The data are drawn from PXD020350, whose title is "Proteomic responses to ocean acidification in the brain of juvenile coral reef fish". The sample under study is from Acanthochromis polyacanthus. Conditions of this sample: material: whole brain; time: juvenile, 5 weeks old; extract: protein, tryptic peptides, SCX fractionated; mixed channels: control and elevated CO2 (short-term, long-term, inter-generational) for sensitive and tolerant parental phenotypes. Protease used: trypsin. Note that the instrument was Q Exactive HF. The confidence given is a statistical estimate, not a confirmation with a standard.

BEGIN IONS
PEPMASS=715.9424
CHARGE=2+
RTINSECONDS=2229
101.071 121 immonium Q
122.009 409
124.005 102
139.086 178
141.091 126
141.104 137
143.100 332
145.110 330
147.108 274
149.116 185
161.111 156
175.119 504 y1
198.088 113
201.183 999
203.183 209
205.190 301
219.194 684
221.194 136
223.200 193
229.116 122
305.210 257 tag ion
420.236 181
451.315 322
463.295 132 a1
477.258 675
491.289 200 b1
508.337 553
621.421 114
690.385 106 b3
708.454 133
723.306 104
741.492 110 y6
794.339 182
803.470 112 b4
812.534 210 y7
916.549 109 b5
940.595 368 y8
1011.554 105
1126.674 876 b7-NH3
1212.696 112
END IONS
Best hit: (+304.21)-WQALLVQIR
Estimated confidence: 99%
Mods: an iTRAQ 8-plex tag on the N-terminus
Chemical formula: C60[13C]7H111N18[15N]O15
Share of listed intensity explained: 29%
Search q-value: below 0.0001
Neutral mass: 1429.870 Da
Stretches of unproven order: V6-I8